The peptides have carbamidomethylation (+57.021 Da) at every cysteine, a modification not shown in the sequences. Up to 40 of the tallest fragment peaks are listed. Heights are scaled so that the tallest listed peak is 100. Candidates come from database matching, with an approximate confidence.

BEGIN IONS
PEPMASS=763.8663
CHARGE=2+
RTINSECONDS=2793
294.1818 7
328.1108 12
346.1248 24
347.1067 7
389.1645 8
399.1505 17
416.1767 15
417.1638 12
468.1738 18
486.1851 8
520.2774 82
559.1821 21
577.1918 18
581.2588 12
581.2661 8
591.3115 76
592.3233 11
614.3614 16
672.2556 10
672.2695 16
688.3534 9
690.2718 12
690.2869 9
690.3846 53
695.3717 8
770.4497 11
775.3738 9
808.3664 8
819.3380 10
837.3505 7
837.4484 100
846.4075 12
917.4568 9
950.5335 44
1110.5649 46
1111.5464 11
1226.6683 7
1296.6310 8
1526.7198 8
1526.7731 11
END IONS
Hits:
#1 ETDACIFVAPEFK (prob. 99%)
Modifications: only the fixed ones
Molecular formula: C69H103N15O22S
Calculated monoisotopic mass: 1525.7123 Da
Matched intensity: 74%
Neutral mass: 1525.718 Da
Matched peaks: 837.4484 -> y7, 520.2774 -> y4, 591.3115 -> y5, 690.3846 -> y6, 1110.5649 -> y9, 950.5335 -> y8, 346.1248 -> b3, 559.1821 -> b5-H2O, 577.1918 -> b5, 399.1505 -> b4-H2O, 672.2695 -> b6-H2O, 417.1638 -> b4, 328.1108 -> b3-H2O, 690.2718 -> b6, 819.3380 -> b7-H2O, 389.1645 -> a4, 1526.7198 -> precursor, 1296.6310 -> y11, 294.1818 -> y2, 837.3505 -> b7

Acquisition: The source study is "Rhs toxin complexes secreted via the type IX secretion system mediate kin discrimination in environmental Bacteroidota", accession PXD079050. Derived from Chryseobacterium nematophagum. Protease used: trypsin. Tandem mass spectra were obtained on timsTOF HT.